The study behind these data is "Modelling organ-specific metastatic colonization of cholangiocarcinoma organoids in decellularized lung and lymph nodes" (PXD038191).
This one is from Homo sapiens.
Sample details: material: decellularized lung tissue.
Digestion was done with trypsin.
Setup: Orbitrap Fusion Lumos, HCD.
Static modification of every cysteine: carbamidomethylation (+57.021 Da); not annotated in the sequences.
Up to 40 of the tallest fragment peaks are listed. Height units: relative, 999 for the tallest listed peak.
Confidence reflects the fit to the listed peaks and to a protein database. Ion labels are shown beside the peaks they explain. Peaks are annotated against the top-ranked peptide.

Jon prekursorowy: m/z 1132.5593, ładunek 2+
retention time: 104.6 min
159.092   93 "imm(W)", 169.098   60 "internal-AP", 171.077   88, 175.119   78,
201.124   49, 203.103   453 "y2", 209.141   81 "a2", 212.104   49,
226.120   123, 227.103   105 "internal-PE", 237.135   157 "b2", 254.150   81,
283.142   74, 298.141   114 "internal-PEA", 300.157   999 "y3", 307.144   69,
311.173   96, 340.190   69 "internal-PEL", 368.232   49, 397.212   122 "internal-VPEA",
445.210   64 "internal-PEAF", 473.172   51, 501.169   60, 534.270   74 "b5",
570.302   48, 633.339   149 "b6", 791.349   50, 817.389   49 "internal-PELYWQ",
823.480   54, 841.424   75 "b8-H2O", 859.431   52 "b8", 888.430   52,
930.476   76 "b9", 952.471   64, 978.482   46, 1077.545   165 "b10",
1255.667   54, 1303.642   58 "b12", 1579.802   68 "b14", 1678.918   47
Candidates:
1. HVPEAVPEAFPELYWQAPPS [very strong]
Chemical formula: C108H150N24O30; Calculated monoisotopic mass: 2263.0950 Da; Share of listed intensity explained: 71%; Bond coverage: 10 of 19; Residues the ladder does not order: H1-V2, P3-A5, P7-E8, P11-E12, L13-Y14, W15-A17, P19-S20